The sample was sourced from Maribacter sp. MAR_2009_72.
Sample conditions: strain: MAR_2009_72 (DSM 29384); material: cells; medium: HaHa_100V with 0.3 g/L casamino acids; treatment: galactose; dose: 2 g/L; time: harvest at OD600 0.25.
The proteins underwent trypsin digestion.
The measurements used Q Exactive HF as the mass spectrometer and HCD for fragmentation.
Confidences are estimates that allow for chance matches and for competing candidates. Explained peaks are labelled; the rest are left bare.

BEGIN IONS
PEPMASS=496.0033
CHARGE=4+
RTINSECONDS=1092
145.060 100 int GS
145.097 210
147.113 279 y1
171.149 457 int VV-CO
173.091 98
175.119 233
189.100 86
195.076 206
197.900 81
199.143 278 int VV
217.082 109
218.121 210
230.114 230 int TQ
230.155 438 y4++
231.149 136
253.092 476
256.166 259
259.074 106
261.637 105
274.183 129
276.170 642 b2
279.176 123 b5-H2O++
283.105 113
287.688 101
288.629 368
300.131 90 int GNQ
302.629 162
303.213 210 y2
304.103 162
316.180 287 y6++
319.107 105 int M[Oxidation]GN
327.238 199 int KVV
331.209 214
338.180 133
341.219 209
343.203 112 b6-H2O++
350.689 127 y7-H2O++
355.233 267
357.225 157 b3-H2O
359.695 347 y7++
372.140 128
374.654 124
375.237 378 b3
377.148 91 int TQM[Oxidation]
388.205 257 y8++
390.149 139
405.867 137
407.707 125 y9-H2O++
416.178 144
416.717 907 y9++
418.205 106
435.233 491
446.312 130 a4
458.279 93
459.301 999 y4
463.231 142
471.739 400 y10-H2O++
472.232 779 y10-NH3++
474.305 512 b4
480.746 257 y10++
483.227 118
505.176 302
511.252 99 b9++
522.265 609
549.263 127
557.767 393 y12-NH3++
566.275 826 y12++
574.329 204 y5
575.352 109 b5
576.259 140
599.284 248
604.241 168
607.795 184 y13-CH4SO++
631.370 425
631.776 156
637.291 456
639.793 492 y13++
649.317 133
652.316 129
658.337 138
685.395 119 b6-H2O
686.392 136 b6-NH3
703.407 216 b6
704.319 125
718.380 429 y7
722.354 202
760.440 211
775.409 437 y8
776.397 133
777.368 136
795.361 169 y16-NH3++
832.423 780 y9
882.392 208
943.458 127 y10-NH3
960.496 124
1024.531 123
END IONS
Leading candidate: FKVVTQM[Oxidation]GNQGGSGDGVRK
Confidence: 99%
Modified residues: oxidation on M7
Calculated mass: 1979.9847 Da
Error: -0.3 ppm
Intensity explained: 58%
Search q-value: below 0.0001
Observed mass: 1979.984 Da
Stretches of unproven order: F1-K2, G8-N9, G16-V17